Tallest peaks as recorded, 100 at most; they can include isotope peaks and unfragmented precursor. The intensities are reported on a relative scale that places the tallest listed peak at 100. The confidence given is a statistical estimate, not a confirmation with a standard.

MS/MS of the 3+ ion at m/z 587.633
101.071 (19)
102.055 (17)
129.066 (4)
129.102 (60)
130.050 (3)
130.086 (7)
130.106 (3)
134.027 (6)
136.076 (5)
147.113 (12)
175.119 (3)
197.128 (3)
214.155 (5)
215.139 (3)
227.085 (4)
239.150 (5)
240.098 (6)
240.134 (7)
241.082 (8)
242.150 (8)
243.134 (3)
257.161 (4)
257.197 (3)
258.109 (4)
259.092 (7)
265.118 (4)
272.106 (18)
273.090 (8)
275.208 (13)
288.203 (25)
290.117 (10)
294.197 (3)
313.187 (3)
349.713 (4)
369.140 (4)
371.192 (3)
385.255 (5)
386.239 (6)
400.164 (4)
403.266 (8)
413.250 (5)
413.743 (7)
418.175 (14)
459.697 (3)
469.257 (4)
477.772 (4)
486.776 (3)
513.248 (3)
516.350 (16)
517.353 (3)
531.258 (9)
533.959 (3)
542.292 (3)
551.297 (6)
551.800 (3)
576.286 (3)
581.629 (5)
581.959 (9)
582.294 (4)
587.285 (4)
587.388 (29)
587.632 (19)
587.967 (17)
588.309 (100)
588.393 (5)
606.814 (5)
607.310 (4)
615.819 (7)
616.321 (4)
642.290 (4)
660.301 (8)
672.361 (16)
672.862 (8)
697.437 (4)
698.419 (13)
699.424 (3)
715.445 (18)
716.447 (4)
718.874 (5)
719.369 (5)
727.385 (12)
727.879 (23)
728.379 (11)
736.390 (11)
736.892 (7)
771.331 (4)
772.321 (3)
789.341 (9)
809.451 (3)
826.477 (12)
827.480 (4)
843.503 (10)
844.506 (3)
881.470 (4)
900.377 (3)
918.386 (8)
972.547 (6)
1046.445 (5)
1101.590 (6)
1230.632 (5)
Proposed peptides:
- C(cam)KQ(deam)LEEEQQALQKK (99%)
Intensity explained: 66%
Protein: Tropomyosin beta chain (TPM2, P07951)
Species: Homo sapiens
Precursor neutral mass: 1759.877 Da
Order not shown by the fragments: C1-Q3
Matched peaks: y1-H2O 129.102, y12-H2O^2 727.879, Imm-Q 101.071, precursor^3 587.632, y6 715.445, b2-NH3 272.106, precursor^3+i 587.967, Imm-E 102.055, y11^2 672.361, y4 516.350, b3 418.175, y6-NH3 698.419, y2 275.208, y1 147.113, y7-NH3 826.477, y12-H2O^2+i 728.379, y7 843.503, b6 789.341, precursor-NH3^3 581.959, b4 531.258, b5 660.301, b7 918.386, y3 403.266, int. LQ 242.150, y11^2+i 672.862, int. EE-H2O 241.082, y10^2 615.819, y7-NH3^2 413.743, y1-NH3 130.086, int. EE 259.092, y8 972.547, y9^2 551.297, y9 1101.590, y3-NH3 386.239, int. EQ-H2O 240.098, int. LQ-CO 214.155, y3-H2O 385.255, precursor-H2O^3 581.629, b8 1046.445, y10-H2O^2 606.814, y10 1230.632, int. QK 257.161, b6-H2O 771.331, y10^2+i 616.321, b3-H2O 400.164, precursor-NH3^3+i 582.294, y6+i 716.447, b5-H2O 642.290, y6-NH3^2 349.713, y10-H2O^2+i 607.310, y8-H2O^2 477.772, int. EQ 258.109, y7-NH3+i 827.480, int. QAL 313.187, int. Q(deam)L 243.134, y6-NH3+i 699.424, y9-H2O^2 542.292, b7-H2O 900.377, y7+i 844.506, y8^2 486.776, b6-NH3 772.321, b7^2 459.697, y4+i 517.353, b4-H2O 513.248, y2-H2O 257.197, y9^2+i 551.800, y5^2 294.197, int. Q(deam)L-CO 215.139, y1-H2O+i 130.106

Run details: The sample comes from Homo sapiens. Experimental condition: material: right atrium biopsy; clinical group: mitral valve regurgitation; fraction: 11. Proteins were digested with trypsin. Tandem mass spectra were obtained on Q Exactive by means of HCD fragmentation.